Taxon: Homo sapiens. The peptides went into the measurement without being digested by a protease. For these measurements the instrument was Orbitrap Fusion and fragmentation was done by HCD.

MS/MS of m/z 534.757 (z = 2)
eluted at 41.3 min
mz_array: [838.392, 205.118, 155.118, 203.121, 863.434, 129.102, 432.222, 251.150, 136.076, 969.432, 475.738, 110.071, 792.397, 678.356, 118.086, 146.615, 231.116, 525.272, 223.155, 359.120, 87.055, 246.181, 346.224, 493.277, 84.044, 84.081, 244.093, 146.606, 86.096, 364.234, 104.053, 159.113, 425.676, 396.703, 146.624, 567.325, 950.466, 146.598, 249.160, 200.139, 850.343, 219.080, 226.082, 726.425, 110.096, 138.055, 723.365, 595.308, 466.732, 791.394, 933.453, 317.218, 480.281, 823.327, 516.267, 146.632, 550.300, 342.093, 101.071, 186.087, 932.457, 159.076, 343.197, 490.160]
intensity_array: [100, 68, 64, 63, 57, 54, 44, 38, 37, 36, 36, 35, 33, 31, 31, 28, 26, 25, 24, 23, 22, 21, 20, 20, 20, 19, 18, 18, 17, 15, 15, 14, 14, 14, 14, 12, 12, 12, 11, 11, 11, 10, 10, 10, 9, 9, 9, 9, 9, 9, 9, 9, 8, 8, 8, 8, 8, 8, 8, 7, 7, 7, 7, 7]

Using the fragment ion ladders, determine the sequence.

With a charge of 2+, the precursor at m/z 534.757 amounts to 1067.499 Da as a neutral molecule.

Take water plus a proton (19.018) as the start and read the y series from the C-terminus:
y1 118.086: +99.068 = V
y2 246.181: +128.095 = K
y3 317.218: +71.037 = A
y4 480.281: +163.063 = Y
y5 595.308: +115.027 = D
y6 723.365: +128.057 = Q
y7 838.392: +115.027 = D
y8 969.432: +131.040 = M
Last y -> MH+ (whole peptide): 99.07 = V

The b ladder begins at 1.007 (a proton) and is read from the N-terminus:
b2 231.116: +230.109 = a gap, perhaps E + T, or M + V
b(n) 823.327: +592.211 = unidentified residues
The whole peptide (MH+ - H2O) lies 227.17 above the last b ion, matching a gap, perhaps K + V

The matched sequence, VMDQDYAKV, has a theoretical mass of 1067.496 Da.

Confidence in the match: 0.99
Peak labels:
84.044 Q-NH3 immonium
84.081 K-NH3 immonium
101.071 Q immonium
104.053 M immonium
118.086 y1
136.076 Y immonium
203.121 a2
231.116 b2
246.181 y2
317.218 y3
359.120 int(DQD)
480.281 y4
490.160 int(MDQD)
595.308 y5
723.365 y6
823.327 b7
838.392 y7
969.432 y8
Likely interfering peptide: HLLEGQNASV [z=2] - y2 205.118, b2 251.150, b3 364.234, b4 493.277, b5 550.300, b6 678.356, b7 792.397, b8 863.434, b9 950.466